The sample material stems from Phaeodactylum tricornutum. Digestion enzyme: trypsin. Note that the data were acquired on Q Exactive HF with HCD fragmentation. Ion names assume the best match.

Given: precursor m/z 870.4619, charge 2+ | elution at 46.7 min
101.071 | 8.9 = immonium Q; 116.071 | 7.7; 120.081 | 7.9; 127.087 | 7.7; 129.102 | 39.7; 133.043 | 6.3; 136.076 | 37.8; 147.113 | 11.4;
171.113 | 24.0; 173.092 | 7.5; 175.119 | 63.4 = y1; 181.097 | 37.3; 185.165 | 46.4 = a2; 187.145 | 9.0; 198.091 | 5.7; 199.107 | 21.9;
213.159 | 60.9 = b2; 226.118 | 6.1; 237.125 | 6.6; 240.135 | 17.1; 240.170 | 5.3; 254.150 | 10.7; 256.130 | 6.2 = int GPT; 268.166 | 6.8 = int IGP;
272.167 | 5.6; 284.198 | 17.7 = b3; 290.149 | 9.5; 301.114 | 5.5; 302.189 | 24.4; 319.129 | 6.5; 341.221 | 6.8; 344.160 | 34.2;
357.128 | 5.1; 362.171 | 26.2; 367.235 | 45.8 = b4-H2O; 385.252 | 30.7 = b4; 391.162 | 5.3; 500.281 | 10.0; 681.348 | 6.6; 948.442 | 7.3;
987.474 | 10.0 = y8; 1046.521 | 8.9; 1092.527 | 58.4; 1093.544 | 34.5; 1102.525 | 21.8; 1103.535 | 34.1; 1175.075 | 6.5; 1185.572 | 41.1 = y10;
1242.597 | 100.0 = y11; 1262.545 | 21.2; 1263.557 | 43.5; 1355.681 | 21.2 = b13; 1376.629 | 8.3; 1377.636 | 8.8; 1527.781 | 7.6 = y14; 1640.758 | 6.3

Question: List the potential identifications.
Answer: IVATIGPTSEQEEPLR, 0.99

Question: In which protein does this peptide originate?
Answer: Pyruvate kinase barrel domain-containing protein (PTTT1_LOCUS31945, A0A8J9T940), residues 61 to 76.

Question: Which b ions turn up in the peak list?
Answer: b2, b3, b4 and b13.

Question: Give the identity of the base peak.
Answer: m/z 1242.597, ion y11, the last 11 residues (GPTSEQEEPLR), charge 1+.